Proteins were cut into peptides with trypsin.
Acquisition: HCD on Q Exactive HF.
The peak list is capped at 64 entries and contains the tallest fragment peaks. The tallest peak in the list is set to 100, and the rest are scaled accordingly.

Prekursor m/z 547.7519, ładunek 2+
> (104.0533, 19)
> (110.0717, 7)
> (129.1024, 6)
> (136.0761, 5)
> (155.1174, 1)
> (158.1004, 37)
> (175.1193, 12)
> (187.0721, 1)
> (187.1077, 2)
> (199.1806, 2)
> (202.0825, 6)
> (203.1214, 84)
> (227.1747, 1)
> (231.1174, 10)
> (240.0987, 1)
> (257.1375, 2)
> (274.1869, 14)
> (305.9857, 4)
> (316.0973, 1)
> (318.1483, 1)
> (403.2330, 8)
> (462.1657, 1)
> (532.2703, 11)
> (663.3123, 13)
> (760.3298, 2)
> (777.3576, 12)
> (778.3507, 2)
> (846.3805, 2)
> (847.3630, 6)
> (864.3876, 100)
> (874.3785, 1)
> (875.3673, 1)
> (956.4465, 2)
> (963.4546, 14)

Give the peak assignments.
175.1193 = y1 +R, 274.1869 = y2 +V, 403.2330 = y3 +E, 532.2703 = y4 +E, 663.3123 = y5 +M, 777.3576 = y6 +N, 864.3876 = y7 +S, 963.4546 = y8 +V, 231.1174 = b2 +MV, 318.1483 = b3 +S, 760.3298 = y6-NH3, 846.3805 = y7-H2O, 847.3630 = y7-NH3, 203.1214 = a2, 187.1077 = VS internal, 202.0825 = SN internal, 462.1657 = SNME internal, 104.0533 = imm M

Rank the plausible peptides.
1. MVSNMEEVR 99%